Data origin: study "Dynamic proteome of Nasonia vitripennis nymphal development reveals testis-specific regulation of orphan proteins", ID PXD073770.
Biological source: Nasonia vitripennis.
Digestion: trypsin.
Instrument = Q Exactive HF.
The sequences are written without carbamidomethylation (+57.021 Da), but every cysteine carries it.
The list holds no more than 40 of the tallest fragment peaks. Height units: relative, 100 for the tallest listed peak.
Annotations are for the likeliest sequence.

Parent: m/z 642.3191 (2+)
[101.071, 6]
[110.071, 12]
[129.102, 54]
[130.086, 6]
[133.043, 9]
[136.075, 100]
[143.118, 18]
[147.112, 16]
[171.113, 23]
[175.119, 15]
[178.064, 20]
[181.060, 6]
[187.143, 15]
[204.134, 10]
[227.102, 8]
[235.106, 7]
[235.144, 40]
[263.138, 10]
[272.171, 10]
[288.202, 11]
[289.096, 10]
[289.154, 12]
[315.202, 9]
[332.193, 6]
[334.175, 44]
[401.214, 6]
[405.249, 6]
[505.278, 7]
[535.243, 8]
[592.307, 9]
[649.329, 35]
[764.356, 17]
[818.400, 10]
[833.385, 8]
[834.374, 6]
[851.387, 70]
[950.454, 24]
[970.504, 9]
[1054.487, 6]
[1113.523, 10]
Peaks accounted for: imm(Q) at 101.071; y1-H2O at 129.102; y1-NH3 at 130.086; imm(Y) at 136.075; a2 at 143.118; y1 at 147.112; b2 at 171.113; y2 at 204.134; AY internal at 235.106; YV-CO internal at 235.144; YV internal at 263.138; y3 at 332.193; b3 at 334.175; y5 at 592.307; y6 at 649.329; y7 at 764.356; y8 at 851.387; y9 at 950.454; y10 at 1113.523
Proposed sequence: VAYVSN[Deamidated]GPYQGK
Conf.: 0.99
Modifications: deamidation on N6 | Backbone bonds with an ion: 9 of 11 | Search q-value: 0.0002 | Protein match: Large ribosomal subunit protein eL14 (A0A7M7QFP8) | Location: 12-23 | Measured neutral mass: 1282.624 Da | Order not fixed by the main ion series: V1-A2, P8-Y9